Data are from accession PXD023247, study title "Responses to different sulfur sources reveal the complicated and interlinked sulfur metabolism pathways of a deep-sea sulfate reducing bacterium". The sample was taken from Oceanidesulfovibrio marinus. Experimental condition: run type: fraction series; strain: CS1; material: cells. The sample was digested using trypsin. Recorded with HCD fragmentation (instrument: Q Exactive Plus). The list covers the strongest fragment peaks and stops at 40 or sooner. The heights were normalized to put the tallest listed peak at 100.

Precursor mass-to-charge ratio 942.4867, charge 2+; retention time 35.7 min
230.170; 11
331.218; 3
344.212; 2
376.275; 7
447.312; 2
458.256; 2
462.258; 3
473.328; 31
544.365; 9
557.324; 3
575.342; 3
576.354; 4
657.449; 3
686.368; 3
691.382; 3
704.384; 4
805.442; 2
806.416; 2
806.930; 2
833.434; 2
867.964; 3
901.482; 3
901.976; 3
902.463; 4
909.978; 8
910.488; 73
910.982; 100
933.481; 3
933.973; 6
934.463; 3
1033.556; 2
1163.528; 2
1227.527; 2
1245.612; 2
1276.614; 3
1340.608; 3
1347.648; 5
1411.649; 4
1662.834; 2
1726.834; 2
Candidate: (+229.16)-TMLEM(+15.99)C(+57.02)SEIAPK(+229.16) (confident)
Modified residues: a TMT 6/10/11-plex tag on the N-terminus, oxidation on M5, carbamidomethylation on C6 and a TMT 6/10/11-plex tag on K12; Chemical formula: C74[13C]8H140N16[15N]2O25S3; Calculated mass: 1882.9608 Da; Mass error: -1.0 ppm; Matched intensity: 84%; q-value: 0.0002; Precursor neutral mass: 1882.959 Da; Residues whose order the peaks leave open: C6-E8
Marked peaks: 376.28 -> y1 | 473.33 -> y2 | 544.37 -> y3 | 657.45 -> y4 | 1033.56 -> y7 | 331.22 -> b1 | 462.26 -> b2 | 575.34 -> b3 | 704.38 -> b4 | 1227.53 -> b8 | 1340.61 -> b9 | 1411.65 -> b10 | 686.37 -> b4-H2O | 1163.53 -> b8-CH4SO | 1276.61 -> b9-CH4SO | 1347.65 -> b10-CH4SO | 910.49 -> precursor-CH4SO²⁺ | 933.48 -> precursor-H2O²⁺ | 933.97 -> precursor-NH3²⁺ | 230.17 -> whole tag | 910.98 -> precursor-CH4SO²⁺ M+1
Apparently also in the isolation window: (+229.16)-NNVEFM(+15.99)VDDEAK(+229.16), charge 2, m/z 942.97; its peaks: 447.31 -> y2 | 458.26 -> b2 | 557.32 -> b3 | 576.35 -> y3 | 691.38 -> y4 | 833.43 -> b5